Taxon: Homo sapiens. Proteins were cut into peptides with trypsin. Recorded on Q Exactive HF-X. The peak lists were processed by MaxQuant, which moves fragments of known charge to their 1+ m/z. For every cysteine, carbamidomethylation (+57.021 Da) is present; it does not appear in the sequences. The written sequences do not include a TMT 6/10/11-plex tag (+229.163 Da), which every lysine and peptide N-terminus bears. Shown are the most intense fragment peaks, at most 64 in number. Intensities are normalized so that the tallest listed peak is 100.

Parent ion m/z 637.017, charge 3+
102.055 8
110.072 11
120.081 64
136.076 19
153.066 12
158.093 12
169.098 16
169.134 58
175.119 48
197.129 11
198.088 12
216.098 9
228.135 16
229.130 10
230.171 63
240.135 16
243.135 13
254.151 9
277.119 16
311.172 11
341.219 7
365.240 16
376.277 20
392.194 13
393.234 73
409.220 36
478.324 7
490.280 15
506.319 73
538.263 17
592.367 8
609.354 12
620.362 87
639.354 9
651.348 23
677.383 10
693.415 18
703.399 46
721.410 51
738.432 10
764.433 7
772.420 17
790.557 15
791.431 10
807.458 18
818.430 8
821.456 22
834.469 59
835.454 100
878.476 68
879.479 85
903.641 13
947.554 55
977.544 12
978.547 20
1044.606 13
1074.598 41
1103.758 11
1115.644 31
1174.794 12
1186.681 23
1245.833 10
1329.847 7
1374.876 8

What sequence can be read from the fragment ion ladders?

Neutral precursor mass: 1908.029 Da, from m/z 637.017 at charge 3+.

From a start of water plus a proton (19.018), the y ions read from the C-terminal end:
y1 175.119: +156.101 = R
y3 409.220: +234.101 = a gap, perhaps A + Y, or F + S, or H + P
y4 538.263: +129.043 = E
y5 651.348: +113.085 = L/I
y6 764.433: +113.085 = L/I
y7 821.456: +57.023 = G
y8 878.476: +57.020 = G
y9 977.544: +99.068 = V
y10 1074.598: +97.054 = P
Last y ion to whole peptide (MH+): 834.44 = a gap of unknown composition

The b ions, taken from the N-terminus, build up from a proton (1.007):
b1 393.234: +392.227 = Y with the terminal +229.16
b2 506.319: +113.085 = L/I
b3 620.362: +114.043 = N
b4 721.410: +101.048 = T
b5 835.454: +114.044 = N

The steps fix YLNTNPVGGLLE[gap 234.101]R, where a mass stands for residues that they leave open. Leu and Ile weigh the same, so both are written L.

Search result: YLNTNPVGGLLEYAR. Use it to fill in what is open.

234.101: YA, 234.100 by calculation
Calculated mass 1908.031 Da; observed 1908.029 Da.

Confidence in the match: 99%
Matched peaks: 835.454 is b5, 620.362 is b3, 506.319 is b2, 393.234 is b1, 878.476 is y8, 230.171 is whole tag, 169.134 is PV-CO internal, 721.410 is b4, 175.119 is y1, 703.399 is b4-H2O, 1074.598 is y10, 409.220 is y3, 651.348 is y5, 821.456 is y7, 136.076 is imm. Y, 807.458 is a5, 693.415 is a4, 538.263 is y4, 228.135 is LN internal, 365.240 is a1, 243.135 is LE internal, 392.194 is y3-NH3, 158.093 is y1-NH3, 977.544 is y9, 198.088 is NT-H2O internal, 197.129 is PV internal, 311.172 is NPV internal, 229.130 is y2-NH3, 216.098 is NT internal, 254.151 is PVG internal, 592.367 is a3, 818.430 is b5-NH3, 102.055 is imm. E, 764.433 is y6, 341.219 is GGLL internal, 478.324 is a2